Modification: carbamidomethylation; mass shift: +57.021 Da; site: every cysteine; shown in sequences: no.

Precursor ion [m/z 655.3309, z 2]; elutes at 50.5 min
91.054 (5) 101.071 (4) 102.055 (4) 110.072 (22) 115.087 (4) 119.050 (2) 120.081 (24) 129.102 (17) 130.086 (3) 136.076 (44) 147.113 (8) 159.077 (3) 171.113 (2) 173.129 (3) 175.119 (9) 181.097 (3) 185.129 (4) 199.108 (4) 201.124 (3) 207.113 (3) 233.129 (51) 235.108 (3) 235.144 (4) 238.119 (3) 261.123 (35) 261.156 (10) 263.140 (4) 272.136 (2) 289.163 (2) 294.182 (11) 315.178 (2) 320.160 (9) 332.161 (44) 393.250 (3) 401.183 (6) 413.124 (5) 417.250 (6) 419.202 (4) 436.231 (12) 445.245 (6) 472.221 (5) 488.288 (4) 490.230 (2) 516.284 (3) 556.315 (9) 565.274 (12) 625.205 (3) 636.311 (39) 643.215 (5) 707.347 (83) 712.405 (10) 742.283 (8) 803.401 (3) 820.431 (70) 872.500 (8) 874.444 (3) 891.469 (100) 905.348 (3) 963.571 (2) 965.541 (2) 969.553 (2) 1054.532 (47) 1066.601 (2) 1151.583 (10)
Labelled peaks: imm. E at 102.055 | imm. F at 120.081 | imm. Y at 136.076 | b2+ at 159.077 | y1+ at 175.119 | int AL at 185.129 | int YA-CO at 207.113 | int PY-CO at 233.129 | int YA at 235.108 | b3-H2O+ at 238.119 | int PY at 261.123 | y2-NH3+ at 272.136 | y2+ at 289.163 | int APY at 332.161 | b4-H2O+ at 401.183 | y3-NH3+ at 419.202 | y3+ at 436.231 | int PYAL at 445.245 | b5-H2O+ at 472.221 | b5+ at 490.230 | int PYALA at 516.284 | y4+ at 565.274 | y5+ at 636.311 | y6+ at 707.347 | y7-NH3+ at 803.401 | y7+ at 820.431 | y8+ at 891.469 | y9+ at 1054.532 | y10+ at 1151.583
Candidates:
1) SAPYALAAEFNR (confidence 0.99)
Taxon: Schistosoma mansoni | Order not fixed by the main ion series: S1-A2
Probably mixed in: DCHTEVYCGTHQYPGVGVYVFK (4+, m/z 654.80): y1+ at 147.113 | y2+ at 294.182 | y3+ at 393.250 | b3+ at 413.124 | y4+ at 556.315 | b5+ at 643.215 | y6+ at 712.405 | b6+ at 742.283 | b7+ at 905.348 | y9+ at 965.541

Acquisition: This sample is of Schistosoma mansoni origin. Conditions of this sample: material: esophageal fragment; time: adult, 45 days after mouse infection. The sample was digested using trypsin.